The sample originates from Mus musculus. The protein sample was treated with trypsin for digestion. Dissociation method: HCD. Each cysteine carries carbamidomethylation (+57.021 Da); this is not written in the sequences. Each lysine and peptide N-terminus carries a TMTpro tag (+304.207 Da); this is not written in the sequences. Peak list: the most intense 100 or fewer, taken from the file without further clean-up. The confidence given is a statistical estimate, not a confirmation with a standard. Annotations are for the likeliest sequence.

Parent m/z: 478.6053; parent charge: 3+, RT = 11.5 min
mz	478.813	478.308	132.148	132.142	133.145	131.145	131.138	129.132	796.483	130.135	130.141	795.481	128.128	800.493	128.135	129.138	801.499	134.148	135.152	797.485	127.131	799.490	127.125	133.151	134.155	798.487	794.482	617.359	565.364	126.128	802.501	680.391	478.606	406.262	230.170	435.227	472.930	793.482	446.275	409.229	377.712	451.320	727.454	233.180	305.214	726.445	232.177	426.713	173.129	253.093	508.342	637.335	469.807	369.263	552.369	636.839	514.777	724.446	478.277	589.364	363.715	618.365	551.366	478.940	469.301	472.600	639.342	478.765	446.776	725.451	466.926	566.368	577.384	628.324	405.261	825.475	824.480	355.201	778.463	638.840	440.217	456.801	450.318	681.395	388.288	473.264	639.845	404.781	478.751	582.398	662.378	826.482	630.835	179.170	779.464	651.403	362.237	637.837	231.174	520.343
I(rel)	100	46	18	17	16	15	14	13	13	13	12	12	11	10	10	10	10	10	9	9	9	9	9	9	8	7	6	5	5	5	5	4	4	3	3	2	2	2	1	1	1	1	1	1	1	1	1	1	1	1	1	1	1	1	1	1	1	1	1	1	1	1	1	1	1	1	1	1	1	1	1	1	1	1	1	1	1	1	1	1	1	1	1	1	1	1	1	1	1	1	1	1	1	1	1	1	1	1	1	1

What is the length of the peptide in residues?
8 residues in total.

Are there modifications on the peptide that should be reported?
No, nothing to report.

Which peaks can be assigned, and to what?
126.128: tag reporter | 127.125: tag reporter | 127.131: tag reporter | 128.128: tag reporter | 128.135: tag reporter | 129.132: tag reporter | 129.138: tag reporter | 130.135: tag reporter | 130.141: tag reporter | 131.138: tag reporter | 131.145: tag reporter | 132.142: tag reporter | 132.148: tag reporter | 133.145: tag reporter | 133.151: tag reporter | 134.148: tag reporter | 134.155: tag reporter | 135.152: tag reporter | 305.214: whole tag | 377.712: b4^2 | 406.262: b1 | 409.229: y5^2 | 426.713: b5-NH3^2 | 435.227: b5^2 | 451.320: y1 | 472.600: precursor-H2O^3 | 472.930: precursor-NH3^3 | 473.264: precursor-NH3^3 M+1 | 478.606: precursor^3 | 508.342: y2 | 514.777: y7^2 | 565.364: y3 | 566.368: y3 M+1 | 589.364: a3 | 617.359: b3 | 618.365: b3 M+1 | 662.378: y4-H2O | 680.391: y4 | 681.395: y4 M+1

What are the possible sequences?
TPNHDGGK (99%)

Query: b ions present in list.
b1, b3, b4 and b5.